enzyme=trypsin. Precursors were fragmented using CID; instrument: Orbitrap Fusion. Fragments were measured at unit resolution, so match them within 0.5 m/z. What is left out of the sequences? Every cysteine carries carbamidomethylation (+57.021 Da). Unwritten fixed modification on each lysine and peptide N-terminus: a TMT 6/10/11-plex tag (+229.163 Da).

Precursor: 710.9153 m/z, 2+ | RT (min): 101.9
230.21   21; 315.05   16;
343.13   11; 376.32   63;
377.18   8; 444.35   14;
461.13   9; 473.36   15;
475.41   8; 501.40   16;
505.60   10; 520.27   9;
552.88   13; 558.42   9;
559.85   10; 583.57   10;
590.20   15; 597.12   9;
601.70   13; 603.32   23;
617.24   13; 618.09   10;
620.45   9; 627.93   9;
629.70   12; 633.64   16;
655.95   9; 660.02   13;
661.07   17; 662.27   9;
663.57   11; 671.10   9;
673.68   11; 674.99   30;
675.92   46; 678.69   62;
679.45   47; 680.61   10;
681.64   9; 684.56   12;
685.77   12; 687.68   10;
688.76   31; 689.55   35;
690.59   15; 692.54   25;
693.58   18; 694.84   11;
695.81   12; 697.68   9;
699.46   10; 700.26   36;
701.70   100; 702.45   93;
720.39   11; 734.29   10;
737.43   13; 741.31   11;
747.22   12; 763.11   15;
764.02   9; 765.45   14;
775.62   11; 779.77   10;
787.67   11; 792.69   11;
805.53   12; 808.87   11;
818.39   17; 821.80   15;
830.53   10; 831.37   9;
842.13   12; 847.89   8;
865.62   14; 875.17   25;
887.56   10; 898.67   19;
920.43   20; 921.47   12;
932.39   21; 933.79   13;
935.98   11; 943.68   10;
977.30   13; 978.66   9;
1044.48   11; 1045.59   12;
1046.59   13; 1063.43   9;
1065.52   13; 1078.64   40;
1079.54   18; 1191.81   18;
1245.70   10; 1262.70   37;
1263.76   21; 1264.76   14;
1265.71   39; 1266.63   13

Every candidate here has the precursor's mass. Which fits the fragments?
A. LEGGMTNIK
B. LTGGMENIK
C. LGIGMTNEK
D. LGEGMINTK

Answer: B
The b and y ions that match come to 8 for A, 14 for B, 7 for C and 5 for D.

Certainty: 0.99
Explained peaks: 343.13 b1; 376.32 y1; 377.18 y1 13C; 444.35 b2; 473.36 a3; 501.40 b3; 558.42 b4; 603.32 y3; 689.55 b5; 690.59 b5 13C; 701.70 prec-18(2+); 818.39 b6; 920.43 y6; 921.47 y6 13C; 932.39 b7; 977.30 y7; 1045.59 b8; 1078.64 y8; 1079.54 y8 13C